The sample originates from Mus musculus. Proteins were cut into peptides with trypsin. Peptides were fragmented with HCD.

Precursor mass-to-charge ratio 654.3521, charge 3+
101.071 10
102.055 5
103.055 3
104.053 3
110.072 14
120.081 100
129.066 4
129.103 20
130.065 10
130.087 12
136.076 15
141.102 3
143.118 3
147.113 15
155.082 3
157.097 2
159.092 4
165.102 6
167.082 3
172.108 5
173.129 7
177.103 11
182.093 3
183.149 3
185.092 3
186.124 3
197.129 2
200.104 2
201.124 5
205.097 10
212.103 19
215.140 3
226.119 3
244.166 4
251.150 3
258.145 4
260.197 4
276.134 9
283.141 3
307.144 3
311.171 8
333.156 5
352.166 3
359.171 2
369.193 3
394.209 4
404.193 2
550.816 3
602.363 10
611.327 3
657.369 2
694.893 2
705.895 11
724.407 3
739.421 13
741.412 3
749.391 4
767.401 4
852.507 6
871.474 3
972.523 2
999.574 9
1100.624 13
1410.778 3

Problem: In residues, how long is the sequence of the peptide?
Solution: 17 residues in total.

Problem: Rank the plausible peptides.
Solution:
- FGFQAPNVTFLHGRIEK, 99%

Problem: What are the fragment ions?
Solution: {"101.071": "immonium Q", "102.055": "immonium E", "110.072": "immonium H", "120.081": "immonium F", "129.103": "y(1)-H2O", "130.087": "y(1)-NH3", "147.113": "y(1)", "172.108": "int. QA-CO", "173.129": "int. VT-CO", "177.103": "a(2)", "200.104": "int. QA", "201.124": "int. VT", "205.097": "b(2)", "212.103": "int. PN", "251.150": "int. LH", "258.145": "y(2)-H2O", "276.134": "int. FQ", "283.141": "int. APN", "311.171": "int. PNV", "333.156": "int. GFQ", "352.166": "b(3)", "404.193": "int. GFQA", "550.816": "y(9)^2", "602.363": "y(5)", "657.369": "y(11)^2", "705.895": "y(12)^2", "739.421": "y(6)", "741.412": "y(13)^2", "852.507": "y(7)", "999.574": "y(8)", "1100.624": "y(9)", "1410.778": "y(12)"}

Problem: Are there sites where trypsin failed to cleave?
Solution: Yes, 1; the enzyme did not cut after R14.

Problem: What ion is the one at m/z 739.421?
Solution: The peak at m/z 739.421 is y(6): the last 6 residues (HGRIEK), charge 1+.

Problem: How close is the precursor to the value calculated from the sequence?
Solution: Referenced to the computed m/z of 654.3512, the error is +1.3 ppm.